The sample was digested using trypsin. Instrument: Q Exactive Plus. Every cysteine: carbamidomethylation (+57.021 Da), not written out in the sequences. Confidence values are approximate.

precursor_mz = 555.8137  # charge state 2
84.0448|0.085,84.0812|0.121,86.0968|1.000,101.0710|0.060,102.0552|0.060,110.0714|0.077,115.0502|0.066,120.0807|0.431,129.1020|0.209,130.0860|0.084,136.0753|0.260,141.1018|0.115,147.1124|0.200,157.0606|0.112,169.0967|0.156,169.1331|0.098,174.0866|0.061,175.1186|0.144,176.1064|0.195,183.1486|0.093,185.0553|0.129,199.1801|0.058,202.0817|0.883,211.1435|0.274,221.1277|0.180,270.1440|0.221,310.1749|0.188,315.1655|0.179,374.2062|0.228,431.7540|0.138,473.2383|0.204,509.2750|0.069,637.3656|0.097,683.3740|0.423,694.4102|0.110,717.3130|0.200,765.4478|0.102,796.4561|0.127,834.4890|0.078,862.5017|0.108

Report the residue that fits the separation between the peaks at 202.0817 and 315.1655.
Delta = 113.0838; match: leucine or isoleucine (L/I) (residue mass 113.0841).

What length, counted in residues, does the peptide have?
Residues: 9.

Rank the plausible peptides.
SNILPLYYK
Match probability: 0.99
Other contenders: none found

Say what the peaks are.
84.0812 → Imm-K-NH3
86.0968 → Imm-L/I
129.1020 → y1-H2O
130.0860 → y1-NH3
136.0753 → Imm-Y
147.1124 → y1
174.0866 → a2
183.1486 → internal LP-CO
185.0553 → b2-NH3
202.0817 → b2
211.1435 → internal LP
310.1749 → y2
315.1655 → b3
374.2062 → internal PLY
473.2383 → y3
683.3740 → y5
796.4561 → y6

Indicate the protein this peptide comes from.
Derlin (ycf90, A0A6B9XN47), residues 212 to 220.

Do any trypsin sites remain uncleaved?
Zero missed sites.